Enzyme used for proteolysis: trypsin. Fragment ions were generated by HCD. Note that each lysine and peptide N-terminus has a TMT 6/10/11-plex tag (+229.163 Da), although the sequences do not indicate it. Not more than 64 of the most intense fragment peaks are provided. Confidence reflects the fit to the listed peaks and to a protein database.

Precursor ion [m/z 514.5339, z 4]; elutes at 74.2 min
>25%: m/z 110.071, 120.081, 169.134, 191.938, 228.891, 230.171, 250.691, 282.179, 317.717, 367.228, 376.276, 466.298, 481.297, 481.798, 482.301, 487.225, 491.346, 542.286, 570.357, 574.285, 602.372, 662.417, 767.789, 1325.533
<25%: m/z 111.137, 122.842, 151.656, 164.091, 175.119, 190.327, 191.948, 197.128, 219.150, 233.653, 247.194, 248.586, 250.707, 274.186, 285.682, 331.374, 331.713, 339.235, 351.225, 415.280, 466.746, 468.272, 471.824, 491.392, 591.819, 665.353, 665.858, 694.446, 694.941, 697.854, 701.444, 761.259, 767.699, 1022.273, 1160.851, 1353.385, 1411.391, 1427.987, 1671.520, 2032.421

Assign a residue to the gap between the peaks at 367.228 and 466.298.
The gap comes to 99.070. The residue that fits is valine (V), residue mass 99.068.

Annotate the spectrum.
- imm H, 110.071
- imm F, 120.081
- whole tag, 230.171
- b2^2, 233.653
- b3^2, 282.179
- y3^2, 285.682
- b4^2, 331.713
- a1, 339.235
- b1, 367.228
- y1, 376.276
- b2, 466.298
- y8-CH4SO^2, 542.286
- y3, 570.357
- y8^2, 574.285
- b4, 662.417

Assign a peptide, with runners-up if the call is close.
HVPVFVSEDM(+15.99)VGHK (0.99)

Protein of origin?
Small ribosomal subunit protein uS19 (rpsS, J7M420), residues 57 to 70.

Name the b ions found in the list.
b1, b2, b3 and b4.

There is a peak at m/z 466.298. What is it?
m/z 466.298, ion b2, the first 2 residues (HV), charge 1+.

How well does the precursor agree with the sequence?
Calculation gives m/z 514.5329, hence an error of +2.0 ppm.